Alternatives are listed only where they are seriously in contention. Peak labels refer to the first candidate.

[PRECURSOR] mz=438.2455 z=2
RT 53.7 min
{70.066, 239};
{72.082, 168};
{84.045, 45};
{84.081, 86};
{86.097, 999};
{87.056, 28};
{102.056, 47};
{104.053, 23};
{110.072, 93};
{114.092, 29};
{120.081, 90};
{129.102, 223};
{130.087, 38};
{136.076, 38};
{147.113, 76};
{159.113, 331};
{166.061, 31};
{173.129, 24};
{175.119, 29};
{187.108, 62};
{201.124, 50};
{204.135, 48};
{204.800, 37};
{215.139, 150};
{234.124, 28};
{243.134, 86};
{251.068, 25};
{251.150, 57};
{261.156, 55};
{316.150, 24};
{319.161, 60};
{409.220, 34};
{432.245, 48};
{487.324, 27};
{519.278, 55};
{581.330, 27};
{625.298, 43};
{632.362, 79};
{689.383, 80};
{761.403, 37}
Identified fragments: y1 +K (147.113) | y2 +G (204.135) | y3 +G (261.156) | y5 +LL (487.324) | y7 +SD (689.383) | b2 +SV (187.108) | y1-H2O (129.102) | y1-NH3 (130.087) | a2 (159.113) | internal SDL (316.150) | imm. V (72.082) | imm. K-NH3 (84.081) | imm. L/I (86.097)
Rank 1: SVSDLLGGK, confident, 98%
Mods: none; Monoisotopic mass: 874.4760 Da; Precursor error: +0.5 ppm; Explained intensity: 59%; Backbone bonds with an ion: 5 of 8; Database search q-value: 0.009; Observed mass: 874.476 Da; Residues the ladder does not order: S1-V2, S3-D4

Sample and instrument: Enzymatic digestion was performed using trypsin. Recorded on Q Exactive.